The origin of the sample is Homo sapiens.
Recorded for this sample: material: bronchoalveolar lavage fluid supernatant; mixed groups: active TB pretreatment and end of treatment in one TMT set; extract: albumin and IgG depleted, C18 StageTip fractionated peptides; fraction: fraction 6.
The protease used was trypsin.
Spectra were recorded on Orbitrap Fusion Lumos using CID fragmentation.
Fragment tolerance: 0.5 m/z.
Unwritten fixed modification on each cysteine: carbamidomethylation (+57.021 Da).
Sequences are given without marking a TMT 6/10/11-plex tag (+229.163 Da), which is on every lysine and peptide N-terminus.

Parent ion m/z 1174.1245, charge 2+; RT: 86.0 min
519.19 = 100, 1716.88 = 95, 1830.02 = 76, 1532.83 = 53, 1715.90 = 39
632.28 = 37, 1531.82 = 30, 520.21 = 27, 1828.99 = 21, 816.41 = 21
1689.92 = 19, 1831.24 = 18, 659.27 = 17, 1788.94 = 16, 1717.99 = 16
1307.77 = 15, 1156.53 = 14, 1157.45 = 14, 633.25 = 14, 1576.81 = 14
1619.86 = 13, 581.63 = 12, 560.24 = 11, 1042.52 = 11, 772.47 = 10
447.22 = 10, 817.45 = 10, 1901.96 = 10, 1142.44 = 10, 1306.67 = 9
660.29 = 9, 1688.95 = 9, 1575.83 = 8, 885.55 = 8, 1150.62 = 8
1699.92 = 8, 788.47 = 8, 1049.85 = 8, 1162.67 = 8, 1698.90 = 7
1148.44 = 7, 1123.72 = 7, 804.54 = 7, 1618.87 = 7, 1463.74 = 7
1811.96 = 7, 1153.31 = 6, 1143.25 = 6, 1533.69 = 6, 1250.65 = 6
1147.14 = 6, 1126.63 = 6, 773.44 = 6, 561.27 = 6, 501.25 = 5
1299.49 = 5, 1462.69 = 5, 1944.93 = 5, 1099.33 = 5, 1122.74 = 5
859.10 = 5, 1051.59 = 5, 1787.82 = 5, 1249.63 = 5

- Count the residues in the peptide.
  The peptide has 20 residues.

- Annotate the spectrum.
    447.22 y4
  560.24 y5
  659.27 y6
  772.47 y7
  885.55 y8
  1162.67 y10
  1249.63 y11
  1306.67 y12
  1531.82 y14
  1618.87 y15
  1715.90 y16
  1828.99 y17
  519.19 b3
  632.28 b4
  816.41 b6
  1299.49 b11
  1462.69 b12
  1575.83 b13
  1688.95 b14
  1787.82 b15
  1698.90 y16-NH3
  1811.96 y17-NH3
  501.25 b3-H2O
  788.47 a6
  520.21 b3 M+1
  633.25 b4 M+1
  660.29 y6 M+1
  773.44 y7 M+1
  817.45 b6 M+1
  1699.92 y16-NH3 M+1

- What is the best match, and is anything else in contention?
  * SSDLPSPQGSNYLIVLGSQR, very strong, 99%

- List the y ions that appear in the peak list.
  y4, y5, y6, y7, y8, y10, y11, y12, y14, y15, y16 and y17.

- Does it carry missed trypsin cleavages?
  None.